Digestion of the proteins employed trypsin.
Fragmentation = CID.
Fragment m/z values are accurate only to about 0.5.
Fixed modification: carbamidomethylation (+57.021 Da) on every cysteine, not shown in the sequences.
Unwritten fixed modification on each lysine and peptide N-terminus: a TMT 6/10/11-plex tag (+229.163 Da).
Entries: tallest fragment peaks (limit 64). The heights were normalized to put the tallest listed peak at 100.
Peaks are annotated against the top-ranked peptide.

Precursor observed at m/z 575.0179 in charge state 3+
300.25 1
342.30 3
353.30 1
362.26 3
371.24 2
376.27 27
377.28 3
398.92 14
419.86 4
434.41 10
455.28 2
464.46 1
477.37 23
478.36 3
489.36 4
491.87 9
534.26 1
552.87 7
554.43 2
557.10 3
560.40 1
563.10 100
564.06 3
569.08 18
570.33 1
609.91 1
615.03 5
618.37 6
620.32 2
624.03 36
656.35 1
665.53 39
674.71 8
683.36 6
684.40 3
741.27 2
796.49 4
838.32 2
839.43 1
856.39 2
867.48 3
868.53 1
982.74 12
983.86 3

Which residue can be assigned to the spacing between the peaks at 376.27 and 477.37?
The match is threonine (T): gap 101.10, residue mass 101.05.

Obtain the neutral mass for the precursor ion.
Computed: 1722.032 Da. Method: (m/z − 1.00728) × 3.

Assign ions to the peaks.
376.27 [y1 +K], 477.37 [y2 +T], 741.27 [y4 +YT], 856.39 [y5 +D], 683.36 [b4], 796.49 [b5 +L], 398.92 [b5^2+], 867.48 [b6 +A], 434.41 [b6^2+], 982.74 [b7 +D], 491.87 [b7^2+], 624.03 [b9^2+ +YT], 674.71 [b10^2+ +T], 419.86 [y5-18^2+], 455.28 [y6-18^2+], 615.03 [b9-18^2+], 665.53 [b10-18^2+ or b4-18], 377.28 [y1 iso1], 478.36 [y2 iso1], 684.40 [b4 iso1], 868.53 [b6 iso1], 983.86 [b7 iso1]

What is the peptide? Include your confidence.
LLNILADYTTK (prob. 0.99)

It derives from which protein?
DENN domain-containing protein 1A (DENND1A, Q8TEH3), residues 112 to 122.